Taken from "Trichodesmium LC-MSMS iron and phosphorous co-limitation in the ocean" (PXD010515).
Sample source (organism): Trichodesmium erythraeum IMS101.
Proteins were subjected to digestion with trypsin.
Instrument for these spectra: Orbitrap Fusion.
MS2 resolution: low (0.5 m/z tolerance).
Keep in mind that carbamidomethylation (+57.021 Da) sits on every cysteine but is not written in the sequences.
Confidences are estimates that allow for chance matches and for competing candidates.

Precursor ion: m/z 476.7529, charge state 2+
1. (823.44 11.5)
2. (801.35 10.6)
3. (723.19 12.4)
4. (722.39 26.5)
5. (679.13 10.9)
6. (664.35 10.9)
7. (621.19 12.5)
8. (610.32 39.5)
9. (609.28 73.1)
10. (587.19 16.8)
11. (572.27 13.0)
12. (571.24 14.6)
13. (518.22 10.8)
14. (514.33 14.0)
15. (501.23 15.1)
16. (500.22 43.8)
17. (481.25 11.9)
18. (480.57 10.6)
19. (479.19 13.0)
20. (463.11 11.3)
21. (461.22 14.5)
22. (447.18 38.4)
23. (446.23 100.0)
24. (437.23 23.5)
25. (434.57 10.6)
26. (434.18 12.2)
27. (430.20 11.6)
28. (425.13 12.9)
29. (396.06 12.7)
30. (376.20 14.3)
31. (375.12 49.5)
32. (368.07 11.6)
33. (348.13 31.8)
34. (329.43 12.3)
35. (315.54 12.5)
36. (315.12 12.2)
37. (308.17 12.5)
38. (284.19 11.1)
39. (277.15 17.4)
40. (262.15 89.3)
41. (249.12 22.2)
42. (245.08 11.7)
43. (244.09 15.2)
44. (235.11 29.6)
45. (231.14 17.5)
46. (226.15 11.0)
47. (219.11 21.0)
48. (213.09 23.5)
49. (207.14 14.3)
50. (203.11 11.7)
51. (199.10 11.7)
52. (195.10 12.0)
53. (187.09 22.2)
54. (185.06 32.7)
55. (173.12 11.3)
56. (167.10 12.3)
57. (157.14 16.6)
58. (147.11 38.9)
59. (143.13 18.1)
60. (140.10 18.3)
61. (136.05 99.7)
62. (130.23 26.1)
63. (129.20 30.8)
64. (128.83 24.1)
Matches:
- ETLYAIDK - very strong
PTMs: none
Precursor mass error: -0.1 ppm
Bonds covered: 7 of 7
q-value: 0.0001
Taxon: Trichodesmium erythraeum
Precursor neutral mass: 951.491 Da
Peak assignments:
1. (823.44 11.5) "y7"
2. (801.35 10.6) "?"
3. (723.19 12.4) "y6+i"
4. (722.39 26.5) "y6"
5. (679.13 10.9) "?"
6. (664.35 10.9) "?"
7. (621.19 12.5) "?"
8. (610.32 39.5) "?"
9. (609.28 73.1) "y5"
10. (587.19 16.8) "?"
11. (572.27 13.0) "?"
12. (571.24 14.6) "?"
13. (518.22 10.8) "?"
14. (514.33 14.0) "?"
15. (501.23 15.1) "?"
16. (500.22 43.8) "?"
17. (481.25 11.9) "?"
18. (480.57 10.6) "?"
19. (479.19 13.0) "?"
20. (463.11 11.3) "?"
21. (461.22 14.5) "?"
22. (447.18 38.4) "y4+i"
23. (446.23 100.0) "y4"
24. (437.23 23.5) "?"
25. (434.57 10.6) "?"
26. (434.18 12.2) "?"
27. (430.20 11.6) "?"
28. (425.13 12.9) "?"
29. (396.06 12.7) "?"
30. (376.20 14.3) "y3+i"
31. (375.12 49.5) "y3"
32. (368.07 11.6) "?"
33. (348.13 31.8) "?"
34. (329.43 12.3) "?"
35. (315.54 12.5) "?"
36. (315.12 12.2) "?"
37. (308.17 12.5) "?"
38. (284.19 11.1) "?"
39. (277.15 17.4) "?"
40. (262.15 89.3) "y2"
41. (249.12 22.2) "?"
42. (245.08 11.7) "?"
43. (244.09 15.2) "y2-18"
44. (235.11 29.6) "?"
45. (231.14 17.5) "b2"
46. (226.15 11.0) "?"
47. (219.11 21.0) "?"
48. (213.09 23.5) "b2-18"
49. (207.14 14.3) "?"
50. (203.11 11.7) "a2"
51. (199.10 11.7) "?"
52. (195.10 12.0) "?"
53. (187.09 22.2) "?"
54. (185.06 32.7) "?"
55. (173.12 11.3) "?"
56. (167.10 12.3) "?"
57. (157.14 16.6) "?"
58. (147.11 38.9) "y1"
59. (143.13 18.1) "?"
60. (140.10 18.3) "?"
61. (136.05 99.7) "Imm-Y"
62. (130.23 26.1) "?"
63. (129.20 30.8) "?"
64. (128.83 24.1) "?"